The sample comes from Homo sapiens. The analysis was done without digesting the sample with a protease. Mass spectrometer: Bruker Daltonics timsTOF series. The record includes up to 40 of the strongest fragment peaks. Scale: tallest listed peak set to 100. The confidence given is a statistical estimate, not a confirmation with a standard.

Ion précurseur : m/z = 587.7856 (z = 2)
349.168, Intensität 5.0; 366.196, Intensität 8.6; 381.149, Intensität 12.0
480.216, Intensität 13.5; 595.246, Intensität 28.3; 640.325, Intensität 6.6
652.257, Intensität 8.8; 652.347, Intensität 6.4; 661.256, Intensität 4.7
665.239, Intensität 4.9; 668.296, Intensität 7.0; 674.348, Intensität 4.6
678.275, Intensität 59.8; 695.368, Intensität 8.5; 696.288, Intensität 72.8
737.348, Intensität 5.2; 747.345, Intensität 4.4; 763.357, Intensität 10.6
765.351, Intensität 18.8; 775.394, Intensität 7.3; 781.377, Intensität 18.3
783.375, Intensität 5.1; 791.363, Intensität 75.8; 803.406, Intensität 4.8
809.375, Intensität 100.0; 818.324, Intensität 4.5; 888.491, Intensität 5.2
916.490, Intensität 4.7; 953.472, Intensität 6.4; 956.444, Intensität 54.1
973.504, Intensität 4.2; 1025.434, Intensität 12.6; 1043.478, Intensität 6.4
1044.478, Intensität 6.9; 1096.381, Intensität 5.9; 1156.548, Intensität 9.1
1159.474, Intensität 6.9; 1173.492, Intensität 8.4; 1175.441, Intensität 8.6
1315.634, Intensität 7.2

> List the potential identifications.
DHGAVDTIFSL
Confidence: secure, 99%

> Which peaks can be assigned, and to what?
y3 = 366.196, b4 = 381.149, b5 = 480.216, b6 = 595.246, a7 = 668.296, b7-H2O = 678.275, y6 = 695.368, b7 = 696.288, a8 = 781.377, b8-H2O = 791.363, b8 = 809.375, b9 = 956.444, b10 = 1043.478, b10 isotope = 1044.478

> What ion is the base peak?
m/z 809.375 is labelled b8, which refers to the first 8 residues (DHGAVDTI), charge 1+.

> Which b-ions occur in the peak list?
b4, b5, b6, b7, b8, b9 and b10.